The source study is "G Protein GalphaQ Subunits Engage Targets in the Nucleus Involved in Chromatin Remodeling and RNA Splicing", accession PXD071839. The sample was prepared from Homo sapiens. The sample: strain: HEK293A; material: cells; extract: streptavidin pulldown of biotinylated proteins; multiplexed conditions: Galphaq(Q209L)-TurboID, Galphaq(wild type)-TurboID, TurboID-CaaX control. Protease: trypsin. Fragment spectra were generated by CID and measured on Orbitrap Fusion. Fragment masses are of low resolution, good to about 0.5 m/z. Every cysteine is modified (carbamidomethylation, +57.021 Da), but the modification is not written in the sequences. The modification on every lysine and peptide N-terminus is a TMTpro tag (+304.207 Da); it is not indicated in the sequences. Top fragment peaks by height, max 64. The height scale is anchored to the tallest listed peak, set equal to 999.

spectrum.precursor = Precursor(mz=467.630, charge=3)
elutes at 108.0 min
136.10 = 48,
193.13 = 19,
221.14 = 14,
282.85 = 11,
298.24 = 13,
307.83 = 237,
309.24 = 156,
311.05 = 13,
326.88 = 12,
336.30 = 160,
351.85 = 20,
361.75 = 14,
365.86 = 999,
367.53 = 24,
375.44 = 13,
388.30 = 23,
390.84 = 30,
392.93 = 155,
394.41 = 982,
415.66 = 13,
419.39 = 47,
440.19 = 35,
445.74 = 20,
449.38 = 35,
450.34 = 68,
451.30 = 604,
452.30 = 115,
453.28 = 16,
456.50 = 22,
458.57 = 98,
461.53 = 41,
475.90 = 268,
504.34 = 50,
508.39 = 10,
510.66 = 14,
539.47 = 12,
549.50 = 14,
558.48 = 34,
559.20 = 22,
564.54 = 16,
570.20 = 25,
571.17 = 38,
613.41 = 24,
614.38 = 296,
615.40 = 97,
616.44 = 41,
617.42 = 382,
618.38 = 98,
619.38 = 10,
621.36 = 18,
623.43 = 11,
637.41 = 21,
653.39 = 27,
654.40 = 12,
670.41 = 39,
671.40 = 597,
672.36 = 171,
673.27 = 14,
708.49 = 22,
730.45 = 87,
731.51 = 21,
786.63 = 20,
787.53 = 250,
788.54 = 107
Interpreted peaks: y1 +K at 451.30, y2 +Y at 614.38, y2++ at 307.83, y3 +G at 671.40, y3++ at 336.30, y4++ +L at 392.93, y5++ +I at 449.38, b2 +AQ at 504.34, b3 +I at 617.42, b3++ at 309.24, b4 +L at 730.45, b4++ at 365.86, b5 +G at 787.53, b5++ at 394.41, b6++ +Y at 475.90, y3-H2O at 653.39, Y immonium at 136.10, y1 isotope at 452.30, y2 isotope at 615.40, b3 isotope at 618.38, y3-H2O isotope at 654.40, y3 isotope at 672.36, b4 isotope at 731.51, b5 isotope at 788.54
Leading candidate: AQILGYK
ID confidence: 0.99
Mods: only the fixed ones | Intensity explained: 86% | Bond coverage: 5 of 6 | Protein match: Centriole and centriolar satellite protein OFD1 (OFD1, O75665) | Order taken from the database: A1-Q2